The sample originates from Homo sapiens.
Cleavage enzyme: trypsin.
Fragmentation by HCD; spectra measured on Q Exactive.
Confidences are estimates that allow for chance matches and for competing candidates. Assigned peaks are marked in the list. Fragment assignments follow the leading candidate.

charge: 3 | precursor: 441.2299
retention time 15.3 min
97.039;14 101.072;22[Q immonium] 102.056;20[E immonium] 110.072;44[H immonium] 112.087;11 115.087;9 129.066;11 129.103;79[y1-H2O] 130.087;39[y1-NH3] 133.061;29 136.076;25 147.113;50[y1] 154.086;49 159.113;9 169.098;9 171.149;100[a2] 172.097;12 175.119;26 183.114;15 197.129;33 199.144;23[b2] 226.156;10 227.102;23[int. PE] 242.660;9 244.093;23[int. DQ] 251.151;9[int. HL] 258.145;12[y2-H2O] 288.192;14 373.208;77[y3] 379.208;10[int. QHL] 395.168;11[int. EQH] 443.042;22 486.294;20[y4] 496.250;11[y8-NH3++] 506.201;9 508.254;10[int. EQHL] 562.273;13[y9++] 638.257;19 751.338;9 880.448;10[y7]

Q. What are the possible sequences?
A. VVDQEQHLPEK (confidence 99%)

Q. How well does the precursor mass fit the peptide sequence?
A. The m/z should be 441.2297 in theory, so the error is +0.4 ppm.

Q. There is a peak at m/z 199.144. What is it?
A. m/z 199.144: b2, the first 2 residues (VV), charge 1+.